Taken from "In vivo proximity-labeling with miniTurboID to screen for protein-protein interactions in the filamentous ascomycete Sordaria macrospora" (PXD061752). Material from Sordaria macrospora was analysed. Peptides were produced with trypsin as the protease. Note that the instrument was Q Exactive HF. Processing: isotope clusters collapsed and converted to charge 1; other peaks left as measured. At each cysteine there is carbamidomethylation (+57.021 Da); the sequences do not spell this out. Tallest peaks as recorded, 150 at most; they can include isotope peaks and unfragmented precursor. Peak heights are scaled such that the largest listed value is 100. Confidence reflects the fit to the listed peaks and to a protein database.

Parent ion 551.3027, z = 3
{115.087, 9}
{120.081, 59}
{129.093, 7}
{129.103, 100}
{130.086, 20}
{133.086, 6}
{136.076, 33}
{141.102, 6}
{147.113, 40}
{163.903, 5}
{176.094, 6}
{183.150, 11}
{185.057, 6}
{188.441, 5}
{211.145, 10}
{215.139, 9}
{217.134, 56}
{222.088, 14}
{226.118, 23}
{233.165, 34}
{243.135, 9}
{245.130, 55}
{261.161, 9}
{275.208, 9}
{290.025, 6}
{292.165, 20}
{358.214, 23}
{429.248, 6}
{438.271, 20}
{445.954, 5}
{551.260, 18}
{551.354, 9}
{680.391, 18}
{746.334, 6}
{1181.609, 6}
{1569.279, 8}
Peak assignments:
m/z 147.113: y1
m/z 275.208: y2
m/z 438.271: y3
m/z 680.391: y5
m/z 1181.609: y10
m/z 211.145: b2
m/z 358.214: b3
m/z 129.103: y1-18
m/z 130.086: y1-17
m/z 183.150: a2
m/z 429.248: int(PFIA)
m/z 120.081: Imm-F
m/z 136.076: Imm-Y
What it could be:
- IPFIADSDLEIYKK | 99%
Chemical formula: C78H122N16O23; Backbone bonds with an ion: 7 of 13; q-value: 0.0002